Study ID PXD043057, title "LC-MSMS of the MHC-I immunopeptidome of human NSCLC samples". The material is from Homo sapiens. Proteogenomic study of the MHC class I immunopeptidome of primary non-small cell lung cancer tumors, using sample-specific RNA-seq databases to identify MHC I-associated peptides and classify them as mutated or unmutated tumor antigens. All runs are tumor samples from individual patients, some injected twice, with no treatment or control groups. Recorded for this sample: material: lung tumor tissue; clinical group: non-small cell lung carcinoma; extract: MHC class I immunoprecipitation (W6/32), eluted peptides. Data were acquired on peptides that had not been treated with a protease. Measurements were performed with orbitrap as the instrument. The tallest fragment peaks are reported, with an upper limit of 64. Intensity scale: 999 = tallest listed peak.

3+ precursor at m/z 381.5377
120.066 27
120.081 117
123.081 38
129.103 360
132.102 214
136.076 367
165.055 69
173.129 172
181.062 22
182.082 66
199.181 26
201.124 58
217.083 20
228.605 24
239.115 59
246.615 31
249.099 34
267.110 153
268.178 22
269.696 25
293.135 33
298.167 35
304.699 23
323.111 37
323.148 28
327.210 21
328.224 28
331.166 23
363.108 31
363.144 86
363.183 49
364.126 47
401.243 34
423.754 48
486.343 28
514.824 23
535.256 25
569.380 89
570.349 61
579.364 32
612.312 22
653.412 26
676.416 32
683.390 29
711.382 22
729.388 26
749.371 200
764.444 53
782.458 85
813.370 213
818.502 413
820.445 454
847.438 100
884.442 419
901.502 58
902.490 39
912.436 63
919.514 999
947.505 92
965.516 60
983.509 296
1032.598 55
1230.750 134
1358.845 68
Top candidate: HEDKM(ox)RVVL
Chance of being right: 90%
Mods: oxidation on M5
Bond coverage: 5 of 8
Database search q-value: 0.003
Protein: EH domain-containing protein 3 (EHD3, Q9NZN3)
Position in protein: 210-218
Neutral mass: 1141.591 Da
Residues whose order the peaks leave open: H1-E2, D3-M5
Labelled peaks: 132.102 (y1), 486.343 (y4), 267.110 (b2), 813.370 (b6), 912.436 (b7), 569.380 (y5-64), 249.099 (b2-18), 364.126 (b3-18), 246.615 (b4-18^2), 749.371 (b6-64), 947.505 (b8-64), 239.115 (a2), 884.442 (a7)